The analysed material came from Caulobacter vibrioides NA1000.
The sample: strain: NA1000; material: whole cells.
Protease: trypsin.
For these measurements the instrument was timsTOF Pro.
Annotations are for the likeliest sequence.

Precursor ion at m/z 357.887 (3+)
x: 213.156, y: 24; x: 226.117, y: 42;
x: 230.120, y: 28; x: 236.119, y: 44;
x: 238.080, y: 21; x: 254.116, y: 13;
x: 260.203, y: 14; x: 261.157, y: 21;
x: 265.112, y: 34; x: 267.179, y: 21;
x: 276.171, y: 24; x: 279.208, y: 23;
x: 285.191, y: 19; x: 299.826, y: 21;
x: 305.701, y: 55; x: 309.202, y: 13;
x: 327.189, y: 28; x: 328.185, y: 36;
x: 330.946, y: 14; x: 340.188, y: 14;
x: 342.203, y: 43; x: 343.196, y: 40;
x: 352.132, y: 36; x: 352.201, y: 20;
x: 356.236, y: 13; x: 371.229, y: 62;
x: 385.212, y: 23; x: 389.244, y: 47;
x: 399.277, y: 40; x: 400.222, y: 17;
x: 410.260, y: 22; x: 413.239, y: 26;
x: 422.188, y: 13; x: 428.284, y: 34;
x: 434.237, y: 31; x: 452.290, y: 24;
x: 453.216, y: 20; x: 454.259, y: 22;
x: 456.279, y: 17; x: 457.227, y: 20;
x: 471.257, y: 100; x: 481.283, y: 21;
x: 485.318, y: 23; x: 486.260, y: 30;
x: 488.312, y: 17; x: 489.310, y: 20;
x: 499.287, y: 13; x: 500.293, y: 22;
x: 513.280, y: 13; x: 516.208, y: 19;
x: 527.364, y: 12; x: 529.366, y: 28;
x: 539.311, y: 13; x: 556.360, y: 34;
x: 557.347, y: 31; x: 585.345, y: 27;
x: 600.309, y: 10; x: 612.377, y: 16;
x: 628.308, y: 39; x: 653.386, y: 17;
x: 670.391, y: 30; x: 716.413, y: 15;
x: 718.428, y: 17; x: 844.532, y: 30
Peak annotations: 342.203: b7^2, 356.236: b4, 371.229: y3-H2O, 389.244: y3, 454.259: b9-H2O^2, 471.257: b5, 488.312: y4, 716.413: y6
Suggested sequence: AGVKDIVEIK
P(correct): 90%
Other possibilities: none in contention
PTMs: none; Monoisotopic mass: 1070.6336 Da; Protein: Phosphate-binding protein (CCNA_01583, A0A0H3C9T4); Neutral mass: 1070.639 Da; Order not fixed by the main ion series: A1-K4, E8-K10